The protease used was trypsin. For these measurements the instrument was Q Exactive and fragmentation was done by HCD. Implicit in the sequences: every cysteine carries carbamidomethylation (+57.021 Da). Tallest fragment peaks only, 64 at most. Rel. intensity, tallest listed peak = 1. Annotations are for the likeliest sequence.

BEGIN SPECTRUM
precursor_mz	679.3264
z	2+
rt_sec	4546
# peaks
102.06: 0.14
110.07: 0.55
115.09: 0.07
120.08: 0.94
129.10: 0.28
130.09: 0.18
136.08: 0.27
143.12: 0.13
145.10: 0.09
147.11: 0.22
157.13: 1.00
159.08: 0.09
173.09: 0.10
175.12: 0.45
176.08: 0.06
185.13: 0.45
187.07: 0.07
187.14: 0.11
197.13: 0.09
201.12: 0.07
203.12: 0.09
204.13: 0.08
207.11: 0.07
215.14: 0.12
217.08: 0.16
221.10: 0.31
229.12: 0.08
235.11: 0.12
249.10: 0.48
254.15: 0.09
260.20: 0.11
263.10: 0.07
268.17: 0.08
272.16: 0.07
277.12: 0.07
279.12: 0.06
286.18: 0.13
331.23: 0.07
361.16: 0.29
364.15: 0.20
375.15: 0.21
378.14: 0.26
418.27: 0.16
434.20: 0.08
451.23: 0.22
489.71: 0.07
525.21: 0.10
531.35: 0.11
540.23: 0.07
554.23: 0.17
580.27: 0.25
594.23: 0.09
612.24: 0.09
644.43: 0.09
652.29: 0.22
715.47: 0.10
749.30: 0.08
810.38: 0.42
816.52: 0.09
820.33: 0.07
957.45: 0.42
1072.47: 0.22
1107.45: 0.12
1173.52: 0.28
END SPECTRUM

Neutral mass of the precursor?
1356.638 Da, from (m/z − 1.00728) × 2.

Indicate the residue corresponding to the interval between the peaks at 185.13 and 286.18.
The difference is 101.05, which corresponds to threonine (T), residue mass 101.05.

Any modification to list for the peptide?
No reportable modification.

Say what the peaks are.
175.12 is y1 | 451.23 is y3 | 580.27 is y4 | 810.38 is y6 | 957.45 is y7 | 1072.47 is y8 | 1173.52 is y9 | 185.13 is b2 | 286.18 is b3 | 434.20 is y3-NH3 | 268.17 is b3-H2O | 157.13 is a2 | 187.14 is internal LT-CO | 197.13 is internal LT-H2O | 201.12 is internal VE-CO | 215.14 is internal LT | 217.08 is internal TD | 229.12 is internal VE | 235.11 is internal DF-CO | 263.10 is internal DF | 277.12 is internal EF | 279.12 is internal FM | 364.15 is internal TDF | 102.06 is imm(E) | 120.08 is imm(F)

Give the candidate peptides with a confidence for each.
ALTDFMVEFER
Match probability: 99%

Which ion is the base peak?
Peak m/z 157.13 -> a2: the first 2 residues (AL), charge 1+, minus CO.

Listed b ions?
b2 and b3.

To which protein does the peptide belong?
Phosphoserine aminotransferase (serC, Q8XEA7), residues 349 to 359.